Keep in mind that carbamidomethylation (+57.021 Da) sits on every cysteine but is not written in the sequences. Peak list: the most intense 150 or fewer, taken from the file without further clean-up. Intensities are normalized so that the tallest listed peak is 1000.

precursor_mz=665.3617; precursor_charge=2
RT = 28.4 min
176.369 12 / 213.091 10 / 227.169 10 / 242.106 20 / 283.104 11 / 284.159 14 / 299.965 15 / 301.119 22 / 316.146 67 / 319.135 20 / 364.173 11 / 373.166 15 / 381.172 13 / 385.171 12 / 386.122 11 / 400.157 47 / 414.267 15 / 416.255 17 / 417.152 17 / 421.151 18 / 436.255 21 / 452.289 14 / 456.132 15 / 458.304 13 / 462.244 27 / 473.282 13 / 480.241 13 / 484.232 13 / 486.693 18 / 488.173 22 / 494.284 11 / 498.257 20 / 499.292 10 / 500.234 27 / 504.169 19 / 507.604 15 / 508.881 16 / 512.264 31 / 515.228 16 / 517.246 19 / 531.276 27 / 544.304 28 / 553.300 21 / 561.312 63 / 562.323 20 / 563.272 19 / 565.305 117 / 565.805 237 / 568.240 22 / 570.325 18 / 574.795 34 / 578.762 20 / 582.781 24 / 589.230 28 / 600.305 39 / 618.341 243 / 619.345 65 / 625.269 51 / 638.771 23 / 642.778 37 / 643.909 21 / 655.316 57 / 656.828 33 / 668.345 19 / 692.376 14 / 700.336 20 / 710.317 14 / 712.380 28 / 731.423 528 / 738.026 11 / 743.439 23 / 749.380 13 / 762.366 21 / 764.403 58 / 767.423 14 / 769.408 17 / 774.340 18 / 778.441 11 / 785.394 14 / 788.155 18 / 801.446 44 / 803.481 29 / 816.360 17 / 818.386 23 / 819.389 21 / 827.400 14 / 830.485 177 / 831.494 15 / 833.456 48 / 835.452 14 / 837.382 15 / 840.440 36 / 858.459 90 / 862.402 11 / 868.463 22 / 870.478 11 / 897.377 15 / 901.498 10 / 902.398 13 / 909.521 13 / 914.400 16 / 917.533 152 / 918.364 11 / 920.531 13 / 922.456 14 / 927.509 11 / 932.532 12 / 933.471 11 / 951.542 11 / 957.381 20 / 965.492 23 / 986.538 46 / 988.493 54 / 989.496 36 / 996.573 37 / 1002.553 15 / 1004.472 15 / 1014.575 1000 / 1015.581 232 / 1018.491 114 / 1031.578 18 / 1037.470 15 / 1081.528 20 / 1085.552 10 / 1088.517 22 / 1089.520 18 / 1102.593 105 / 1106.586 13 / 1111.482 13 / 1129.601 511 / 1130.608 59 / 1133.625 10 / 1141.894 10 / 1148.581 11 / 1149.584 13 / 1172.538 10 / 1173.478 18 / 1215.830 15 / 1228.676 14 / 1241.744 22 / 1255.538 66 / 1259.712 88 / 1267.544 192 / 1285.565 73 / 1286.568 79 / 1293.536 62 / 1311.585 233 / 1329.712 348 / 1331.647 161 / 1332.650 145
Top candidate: TVDPSVLGVDTVK - 99%
Mods: none; Chemical formula: C58H100N14O21; Monoisotopic mass: 1328.7187 Da; Error: -7.4 ppm; Matched intensity: 50%; Bond coverage: 9 of 12; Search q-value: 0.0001; From protein: Carboxypeptidase (PDIGIT_LOCUS9668, A0A9W4UIF6); Protein positions: 130-142; Protein's organism: Periconia digitata; Observed mass: 1328.709 Da
Ion assignments: [(284.159, "internal PSV"), (316.146, "b3+"), (373.166, "internal GVDT"), (462.244, "y4+"), (500.234, "b5+"), (544.304, "y5-NH3+"), (561.312, "y5+"), (565.305, "y11++"), (618.341, "y6+"), (619.345, "y6+ M+1"), (712.380, "b7+"), (731.423, "y7+"), (769.408, "b8+"), (830.485, "y8+"), (831.494, "y8+ M+1"), (868.463, "b9+"), (917.533, "y9+"), (965.492, "b10-H2O+"), (996.573, "y10-H2O+"), (1014.575, "y10+"), (1015.581, "y10+ M+1"), (1129.601, "y11+"), (1130.608, "y11+ M+1"), (1228.676, "y12+"), (1329.712, "parent+")]
Likely co-fragmented peptide: AELCDIDVAAVR (2+), giving y4+ 416.255, y7+ 743.439, y8+ 858.459, y9+ 1018.491

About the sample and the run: Organism: Periconia digitata. Sample details: strain: Y3 (CNCM I-4278); material: mycelium. Proteolytic enzyme: trypsin. The spectra were recorded on timsTOF Pro.